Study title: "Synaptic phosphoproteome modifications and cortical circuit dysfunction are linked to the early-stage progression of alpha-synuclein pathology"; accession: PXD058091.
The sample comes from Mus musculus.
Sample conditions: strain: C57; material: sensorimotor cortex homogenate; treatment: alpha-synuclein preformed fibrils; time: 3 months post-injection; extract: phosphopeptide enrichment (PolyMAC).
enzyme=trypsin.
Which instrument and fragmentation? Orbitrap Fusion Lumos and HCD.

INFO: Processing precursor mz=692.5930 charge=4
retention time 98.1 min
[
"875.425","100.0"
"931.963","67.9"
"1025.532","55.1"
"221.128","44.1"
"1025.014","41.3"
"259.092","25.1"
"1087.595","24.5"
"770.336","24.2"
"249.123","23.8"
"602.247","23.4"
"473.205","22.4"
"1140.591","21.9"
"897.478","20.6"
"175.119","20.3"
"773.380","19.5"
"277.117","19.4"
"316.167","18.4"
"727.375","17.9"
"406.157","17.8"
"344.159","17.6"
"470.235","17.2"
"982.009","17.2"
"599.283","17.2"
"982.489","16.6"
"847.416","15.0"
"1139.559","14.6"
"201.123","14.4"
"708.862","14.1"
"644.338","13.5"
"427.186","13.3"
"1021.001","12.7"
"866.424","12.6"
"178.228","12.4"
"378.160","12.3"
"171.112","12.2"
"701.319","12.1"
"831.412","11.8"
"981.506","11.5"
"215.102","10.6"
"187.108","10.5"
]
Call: [Acetyl]-ATFEEVSVLGFEEFDKAVKEHEGK, probability 0.99
Modified residues: acetylation on the N-terminus
Formula: C125H187N29O42
Precursor error: +1.5 ppm
Share of listed intensity explained: 70%
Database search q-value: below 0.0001
Order not shown by the fragments: A1-T2, F3-V6, G10-F11, D15-K16, A17-V18, H21-K24
Explained peaks:
470.235: y4
599.283: y5
727.375: y6
897.478: y8
1140.591: y10
644.338: y11^2
708.862: y12^2
773.380: y13^2
875.425: y15^2
931.963: y16^2
981.506: y17^2
1025.014: y18^2
215.102: b2
1021.001: b18^2
866.424: y15-H2O^2
344.159: b3-H2O
473.205: b4-H2O
602.247: b5-H2O
701.319: b6-H2O
187.108: a2
171.112: internal LG
221.128: internal TF-CO
249.123: internal TF
259.092: internal EE
277.117: internal FE
982.009: y17^2 M+1